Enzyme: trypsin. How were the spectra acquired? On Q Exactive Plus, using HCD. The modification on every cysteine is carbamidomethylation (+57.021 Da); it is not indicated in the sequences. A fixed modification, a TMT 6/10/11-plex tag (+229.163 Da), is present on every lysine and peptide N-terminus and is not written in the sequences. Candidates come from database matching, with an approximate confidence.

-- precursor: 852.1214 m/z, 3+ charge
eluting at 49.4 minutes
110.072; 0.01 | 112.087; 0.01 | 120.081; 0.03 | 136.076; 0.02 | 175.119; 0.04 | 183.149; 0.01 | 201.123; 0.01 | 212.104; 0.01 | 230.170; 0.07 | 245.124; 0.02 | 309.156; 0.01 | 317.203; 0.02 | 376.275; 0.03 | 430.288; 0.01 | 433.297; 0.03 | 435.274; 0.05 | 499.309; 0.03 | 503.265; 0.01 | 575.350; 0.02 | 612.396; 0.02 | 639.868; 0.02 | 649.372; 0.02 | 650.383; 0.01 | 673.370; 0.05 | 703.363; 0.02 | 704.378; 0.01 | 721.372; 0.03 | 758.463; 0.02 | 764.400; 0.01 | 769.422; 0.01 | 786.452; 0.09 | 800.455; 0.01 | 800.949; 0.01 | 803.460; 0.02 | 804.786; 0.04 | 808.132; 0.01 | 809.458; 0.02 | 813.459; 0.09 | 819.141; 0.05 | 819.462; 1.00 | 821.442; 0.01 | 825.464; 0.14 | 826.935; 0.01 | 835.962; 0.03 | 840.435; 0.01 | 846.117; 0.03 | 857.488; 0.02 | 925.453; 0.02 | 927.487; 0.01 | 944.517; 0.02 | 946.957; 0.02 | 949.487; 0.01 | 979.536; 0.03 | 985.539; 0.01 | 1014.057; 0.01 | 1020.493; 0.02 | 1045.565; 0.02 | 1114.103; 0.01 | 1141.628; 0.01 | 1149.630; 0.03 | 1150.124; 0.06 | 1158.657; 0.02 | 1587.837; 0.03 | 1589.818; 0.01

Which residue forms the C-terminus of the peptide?
R (arginine).

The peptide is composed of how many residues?
Residue count: 22.

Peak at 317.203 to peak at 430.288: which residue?
For a gap of 113.085, the match is leucine or isoleucine (L/I), with residue mass 113.084.

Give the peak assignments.
112.087: R-NH3 immonium; 175.119: y1; 201.123: internal-SI; 212.104: internal-PN; 230.170: whole tag; 245.124: y2-NH3; 317.203: b1; 430.288: b2; 435.274: b6-H3PO4 2+; 499.309: b3-H3PO4; 575.350: y5; 612.396: b4-H3PO4; 769.422: y7-NH3; 786.452: y7; 800.455: b14-H3PO4 2+; 800.949: b14-H3PO4 2+ isotope; 819.462: p-H3PO4 3+; 835.962: b15-H3PO4 2+; 840.435: b14-H2O 2+; 846.117: p-H2O 3+; 857.488: y8; 927.487: y9-NH3; 944.517: y9; 979.536: y19 2+; 1014.057: y20-H3PO4 2+; 1045.565: y10; 1141.628: y11-NH3; 1158.657: y11; 1587.837: y16

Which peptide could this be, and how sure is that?
1) SIS(+79.97)LTRPGSSTLTSAPNSILSR (confidence 95%)

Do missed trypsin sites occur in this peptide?
None were missed.

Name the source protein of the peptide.
Pleckstrin homology domain-containing family A member 2 (Plekha2, Q9ERS5), residues 312 to 333.

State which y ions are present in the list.
y1, y5, y7, y8, y9, y10, y11, y16 and y19.